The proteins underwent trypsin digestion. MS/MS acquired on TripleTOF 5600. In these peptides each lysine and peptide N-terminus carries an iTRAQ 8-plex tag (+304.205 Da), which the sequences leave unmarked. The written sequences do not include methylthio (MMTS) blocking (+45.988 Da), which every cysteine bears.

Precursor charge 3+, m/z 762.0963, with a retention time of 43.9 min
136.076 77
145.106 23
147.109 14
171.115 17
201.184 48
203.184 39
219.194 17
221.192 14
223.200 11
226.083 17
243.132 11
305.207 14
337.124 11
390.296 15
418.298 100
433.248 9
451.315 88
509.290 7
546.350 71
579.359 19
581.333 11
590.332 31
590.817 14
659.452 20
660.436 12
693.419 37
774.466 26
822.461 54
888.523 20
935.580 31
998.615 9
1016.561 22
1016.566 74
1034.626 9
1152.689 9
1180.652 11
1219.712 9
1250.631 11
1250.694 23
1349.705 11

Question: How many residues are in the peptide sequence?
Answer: Number of residues: 14.

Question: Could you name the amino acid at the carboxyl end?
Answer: It is lysine (K).

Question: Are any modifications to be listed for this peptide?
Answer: No, there is none to report.

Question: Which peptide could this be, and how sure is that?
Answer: LQLDNQYAVLENQK
Estimated confidence: very high, 99%

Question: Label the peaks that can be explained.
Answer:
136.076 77 imm. Y
145.106 23 none
147.109 14 none
171.115 17 int(AV)
201.184 48 none
203.184 39 none
219.194 17 none
221.192 14 none
223.200 11 none
226.083 17 none
243.132 11 int(LE)
305.207 14 none
337.124 11 none
390.296 15 a1
418.298 100 b1
433.248 9 none
451.315 88 y1
509.290 7 y6-NH3^2
546.350 71 b2
579.359 19 none
581.333 11 none
590.332 31 none
590.817 14 none
659.452 20 b3
660.436 12 none
693.419 37 y3
774.466 26 b4
822.461 54 y4
888.523 20 b5
935.580 31 none
998.615 9 none
1016.561 22 none
1016.566 74 b6
1034.626 9 y6
1152.689 9 none
1180.652 11 none
1219.712 9 none
1250.631 11 none
1250.694 23 y8-H2O
1349.705 11 none

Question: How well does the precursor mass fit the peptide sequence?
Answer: The deviation from the calculated m/z of 762.0967 is -0.6 ppm.